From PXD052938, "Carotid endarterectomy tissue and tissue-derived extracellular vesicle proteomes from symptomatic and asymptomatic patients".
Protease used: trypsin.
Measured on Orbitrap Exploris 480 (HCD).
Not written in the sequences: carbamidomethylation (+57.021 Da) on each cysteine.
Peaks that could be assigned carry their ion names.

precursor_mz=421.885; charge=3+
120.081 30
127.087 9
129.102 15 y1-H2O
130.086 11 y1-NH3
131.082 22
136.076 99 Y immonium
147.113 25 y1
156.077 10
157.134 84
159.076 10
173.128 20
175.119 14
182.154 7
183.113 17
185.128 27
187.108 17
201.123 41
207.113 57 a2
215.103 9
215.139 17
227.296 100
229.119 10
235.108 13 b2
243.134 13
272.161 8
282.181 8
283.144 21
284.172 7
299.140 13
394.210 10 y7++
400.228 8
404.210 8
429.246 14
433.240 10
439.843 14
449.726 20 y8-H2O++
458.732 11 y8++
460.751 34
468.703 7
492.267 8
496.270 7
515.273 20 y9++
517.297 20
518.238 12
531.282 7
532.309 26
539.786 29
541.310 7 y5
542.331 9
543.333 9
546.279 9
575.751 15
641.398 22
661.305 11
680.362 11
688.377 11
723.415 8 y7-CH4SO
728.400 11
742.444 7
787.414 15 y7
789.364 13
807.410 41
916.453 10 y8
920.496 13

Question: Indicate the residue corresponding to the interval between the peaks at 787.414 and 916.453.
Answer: Observed difference: 129.039. Matching residue: glutamate (E). Residue mass: 129.043.

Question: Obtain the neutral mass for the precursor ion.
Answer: 1262.633 Da, i.e. (m/z − 1.00728) × 3.

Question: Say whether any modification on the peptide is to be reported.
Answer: Yes, the peptide is modified: oxidation on M6.

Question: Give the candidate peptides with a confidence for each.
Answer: {"AYIEVM[+15.9949]AHSVK": "confident, 99%"}
Probably mixed in: VTVLGQPK (2+, m/z 421.26): b2 201.12, y4 429.25, y5 542.33, y6 641.40, y7 742.44